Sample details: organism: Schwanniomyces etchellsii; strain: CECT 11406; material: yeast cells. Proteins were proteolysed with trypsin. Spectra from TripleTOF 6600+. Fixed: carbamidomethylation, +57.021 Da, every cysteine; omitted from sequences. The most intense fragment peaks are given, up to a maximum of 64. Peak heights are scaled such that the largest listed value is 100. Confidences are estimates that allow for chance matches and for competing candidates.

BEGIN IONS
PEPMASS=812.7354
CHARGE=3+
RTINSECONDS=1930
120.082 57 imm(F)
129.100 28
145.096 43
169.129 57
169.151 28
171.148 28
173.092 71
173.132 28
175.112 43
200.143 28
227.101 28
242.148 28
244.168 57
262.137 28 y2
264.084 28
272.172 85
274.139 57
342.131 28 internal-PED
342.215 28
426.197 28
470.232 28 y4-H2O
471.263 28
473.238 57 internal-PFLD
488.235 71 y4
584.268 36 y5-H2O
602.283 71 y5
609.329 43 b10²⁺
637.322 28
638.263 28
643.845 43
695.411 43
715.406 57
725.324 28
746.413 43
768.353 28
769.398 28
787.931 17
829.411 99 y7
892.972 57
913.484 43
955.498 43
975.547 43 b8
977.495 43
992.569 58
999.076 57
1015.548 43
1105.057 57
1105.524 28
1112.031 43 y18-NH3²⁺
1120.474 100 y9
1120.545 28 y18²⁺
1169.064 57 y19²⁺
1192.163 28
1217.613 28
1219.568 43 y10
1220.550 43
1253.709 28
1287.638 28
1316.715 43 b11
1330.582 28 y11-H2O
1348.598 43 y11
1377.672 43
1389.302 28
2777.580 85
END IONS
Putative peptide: VPFLDKQFLEVCMNINPEDK
ID confidence: firm
PTMs: only the fixed ones; Formula: C109H170N26O33S2; Calculated monoisotopic mass: 2435.1865 Da; Cleavages seen: 10 of 19; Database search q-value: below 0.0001; Measured neutral mass: 2435.184 Da; Order not shown by the fragments: F3-F8, C12-M13, N14-I15, P17-E18, D19-K20
Probable second peptide in the scan: TATPVPVVVIALQDTKTPTSLVAASASVKEPR (4+, m/z 812.46): 173.092: b2 | 272.172: y2 | 274.139: b3 | 715.406: y6 | 1015.548: y10 | 2777.580: y27